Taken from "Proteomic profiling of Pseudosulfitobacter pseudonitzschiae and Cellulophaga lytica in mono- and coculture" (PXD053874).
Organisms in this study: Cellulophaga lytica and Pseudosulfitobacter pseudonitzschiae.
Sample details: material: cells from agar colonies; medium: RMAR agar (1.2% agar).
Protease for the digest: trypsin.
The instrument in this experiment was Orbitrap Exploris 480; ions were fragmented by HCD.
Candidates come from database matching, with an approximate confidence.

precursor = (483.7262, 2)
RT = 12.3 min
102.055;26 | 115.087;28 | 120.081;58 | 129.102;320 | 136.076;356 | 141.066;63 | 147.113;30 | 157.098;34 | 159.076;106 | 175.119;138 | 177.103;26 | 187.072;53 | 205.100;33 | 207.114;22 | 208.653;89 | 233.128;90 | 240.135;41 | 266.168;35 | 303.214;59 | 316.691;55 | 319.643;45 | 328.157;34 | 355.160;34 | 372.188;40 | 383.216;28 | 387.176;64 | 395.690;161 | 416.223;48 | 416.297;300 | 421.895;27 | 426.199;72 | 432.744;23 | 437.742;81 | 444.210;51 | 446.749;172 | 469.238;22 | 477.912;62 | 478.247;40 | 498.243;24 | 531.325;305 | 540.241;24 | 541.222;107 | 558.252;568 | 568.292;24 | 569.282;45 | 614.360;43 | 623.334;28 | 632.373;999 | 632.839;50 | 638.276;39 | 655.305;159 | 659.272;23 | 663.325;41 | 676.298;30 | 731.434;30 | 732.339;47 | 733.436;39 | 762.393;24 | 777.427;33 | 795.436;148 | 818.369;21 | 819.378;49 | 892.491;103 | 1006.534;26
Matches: {"FSYADAHR": "strong"}
PTMs: none; Theoretical neutral mass: 965.4355 Da; Precursor error: +2.4 ppm; Organism: Cellulophaga lytica; Specificity: one end was not made by the enzyme
Marked peaks: 120.081 is F immonium, 136.076 is Y immonium, 175.119 is y1, 207.114 is a2, 383.216 is y3, 498.243 is y4, 569.282 is y5, 732.339 is y6, 819.378 is y7